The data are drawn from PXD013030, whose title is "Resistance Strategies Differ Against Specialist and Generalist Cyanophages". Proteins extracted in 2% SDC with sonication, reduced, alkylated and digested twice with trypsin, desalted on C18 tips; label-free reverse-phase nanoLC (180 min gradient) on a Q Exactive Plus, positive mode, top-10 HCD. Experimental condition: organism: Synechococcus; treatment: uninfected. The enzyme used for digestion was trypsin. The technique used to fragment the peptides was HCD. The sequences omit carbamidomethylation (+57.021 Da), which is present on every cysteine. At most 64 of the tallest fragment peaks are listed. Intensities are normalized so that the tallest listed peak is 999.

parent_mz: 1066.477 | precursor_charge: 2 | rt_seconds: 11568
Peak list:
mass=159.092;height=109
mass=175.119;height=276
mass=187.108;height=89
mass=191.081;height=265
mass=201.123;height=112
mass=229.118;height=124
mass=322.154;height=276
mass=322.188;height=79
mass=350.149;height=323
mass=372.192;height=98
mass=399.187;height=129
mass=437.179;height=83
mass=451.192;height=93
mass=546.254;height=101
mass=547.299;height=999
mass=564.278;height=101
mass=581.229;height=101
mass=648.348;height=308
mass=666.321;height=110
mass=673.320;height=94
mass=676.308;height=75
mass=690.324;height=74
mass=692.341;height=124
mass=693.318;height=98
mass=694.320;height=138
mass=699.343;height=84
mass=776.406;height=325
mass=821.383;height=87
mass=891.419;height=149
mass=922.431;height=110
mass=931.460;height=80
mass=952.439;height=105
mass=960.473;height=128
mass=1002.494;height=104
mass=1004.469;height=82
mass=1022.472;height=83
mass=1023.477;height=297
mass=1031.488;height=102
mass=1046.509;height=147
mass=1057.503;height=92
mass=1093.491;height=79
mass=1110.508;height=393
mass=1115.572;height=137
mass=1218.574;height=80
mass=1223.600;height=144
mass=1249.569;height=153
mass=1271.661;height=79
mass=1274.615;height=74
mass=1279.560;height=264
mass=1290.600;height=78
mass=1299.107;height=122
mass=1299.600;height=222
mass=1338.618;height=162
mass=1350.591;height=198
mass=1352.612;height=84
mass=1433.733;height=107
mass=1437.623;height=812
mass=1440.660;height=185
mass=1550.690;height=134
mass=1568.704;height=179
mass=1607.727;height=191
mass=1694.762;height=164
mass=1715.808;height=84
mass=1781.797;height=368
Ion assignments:
175.119 y1
201.123 a2
229.118 b2
399.187 b4-H2O
451.192 y3
546.254 b5-H2O
564.278 y4
692.341 y5
693.318 b6
821.383 y6
922.431 y7
952.439 y16(2+)
1004.469 b9-H2O
1022.472 b9
1023.477 y8
1046.509 y9-CH4SO
1057.503 p-H2O(2+)
1093.491 y9-NH3
1110.508 y9
1223.600 y10
1338.618 y11
1440.660 b13
1550.690 b14-H2O
1568.704 b14
1715.808 y14
Best match: DLTSFETDLSTTEQLM(ox)ER [fairly high, 90%]
Modifications: oxidation on M16
Chemical formula: C88H142N22O37S
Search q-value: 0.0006
Neutral mass: 2130.939 Da